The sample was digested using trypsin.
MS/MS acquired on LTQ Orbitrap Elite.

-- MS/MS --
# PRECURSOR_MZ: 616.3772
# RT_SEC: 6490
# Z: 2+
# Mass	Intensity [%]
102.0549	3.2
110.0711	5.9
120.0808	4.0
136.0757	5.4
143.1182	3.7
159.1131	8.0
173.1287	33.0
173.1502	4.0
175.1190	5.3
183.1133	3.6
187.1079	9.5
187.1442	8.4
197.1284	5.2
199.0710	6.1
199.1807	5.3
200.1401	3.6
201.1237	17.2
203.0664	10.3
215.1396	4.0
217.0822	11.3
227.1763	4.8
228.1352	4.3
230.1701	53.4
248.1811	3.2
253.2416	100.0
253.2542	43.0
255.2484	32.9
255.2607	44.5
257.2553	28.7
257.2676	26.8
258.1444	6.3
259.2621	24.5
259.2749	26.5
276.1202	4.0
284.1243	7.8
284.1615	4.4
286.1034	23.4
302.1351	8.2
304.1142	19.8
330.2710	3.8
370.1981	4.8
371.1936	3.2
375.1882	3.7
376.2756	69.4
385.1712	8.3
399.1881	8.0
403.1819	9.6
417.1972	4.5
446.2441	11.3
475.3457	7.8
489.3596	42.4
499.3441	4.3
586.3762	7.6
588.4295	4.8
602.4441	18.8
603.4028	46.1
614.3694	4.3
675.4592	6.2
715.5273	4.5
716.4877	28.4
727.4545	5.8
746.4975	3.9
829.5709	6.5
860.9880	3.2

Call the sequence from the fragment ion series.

Given a precursor m/z of 616.3772 and a charge of 2+, the neutral mass equals 1230.740 Da.

y series, C-terminal end first, starting from the mass of water plus a proton (19.018):
y1 376.2756: +357.2578 = K(+229.16)
y2 489.3596: +113.0840 = L/I
y3 603.4028: +114.0432 = N
y4 716.4877: +113.0849 = L/I
y5 829.5709: +113.0832 = L/I
Whole peptide (MH+) minus the last y ion: 402.18 = residues not identified by this step

b ions: N-terminus first, starting mass one proton (1.007):
b2 187.1079: +186.1006 = possibly S + V
b3 302.1351: +115.0272 = D
b4 403.1819: +101.0468 = T

The steps fix <gap 186.1006>DTLLNLK(+229.16), where a mass stands for residues that they leave open. Leu and Ile weigh the same, so both are written L.

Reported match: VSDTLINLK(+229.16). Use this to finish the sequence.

VS weighs 186.100, for the gap of 186.1006.
Peptide mass: 1230.739 Da (calculated).

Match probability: 99%
Ions assigned: 159.1131 -> a2, 187.1079 -> b2, 230.1701 -> tag ion, 284.1243 -> b3-H2O, 286.1034 -> internal SDT-H2O, 302.1351 -> b3, 304.1142 -> internal SDT, 375.1882 -> a4, 376.2756 -> y1, 385.1712 -> b4-H2O, 403.1819 -> b4, 417.1972 -> internal SDTL, 489.3596 -> y2, 586.3762 -> y3-NH3, 603.4028 -> y3, 716.4877 -> y4, 829.5709 -> y5